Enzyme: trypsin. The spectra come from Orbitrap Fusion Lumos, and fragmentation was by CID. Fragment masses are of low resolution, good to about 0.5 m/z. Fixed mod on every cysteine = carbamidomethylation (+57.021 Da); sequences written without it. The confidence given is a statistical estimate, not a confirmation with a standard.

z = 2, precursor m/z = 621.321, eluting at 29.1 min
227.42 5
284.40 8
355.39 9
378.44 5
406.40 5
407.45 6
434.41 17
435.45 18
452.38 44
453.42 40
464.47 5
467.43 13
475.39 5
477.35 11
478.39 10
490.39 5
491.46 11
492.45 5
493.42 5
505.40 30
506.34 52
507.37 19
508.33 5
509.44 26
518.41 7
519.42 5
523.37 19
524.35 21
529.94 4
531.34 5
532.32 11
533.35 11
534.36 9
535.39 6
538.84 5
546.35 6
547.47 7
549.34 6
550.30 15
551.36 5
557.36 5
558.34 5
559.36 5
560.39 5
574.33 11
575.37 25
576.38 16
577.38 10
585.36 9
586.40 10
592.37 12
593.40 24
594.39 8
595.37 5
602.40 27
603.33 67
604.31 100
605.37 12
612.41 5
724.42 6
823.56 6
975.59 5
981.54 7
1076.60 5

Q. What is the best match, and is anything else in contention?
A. FLGTVEKEATF (99%)

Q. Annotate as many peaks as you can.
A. [(467.43, "y4"), (491.46, "y9++"), (981.54, "y9"), (518.41, "b5"), (724.42, "y6"), (823.56, "y7"), (490.39, "a5"), (612.41, "precursor-H2O++"), (975.59, "b9")]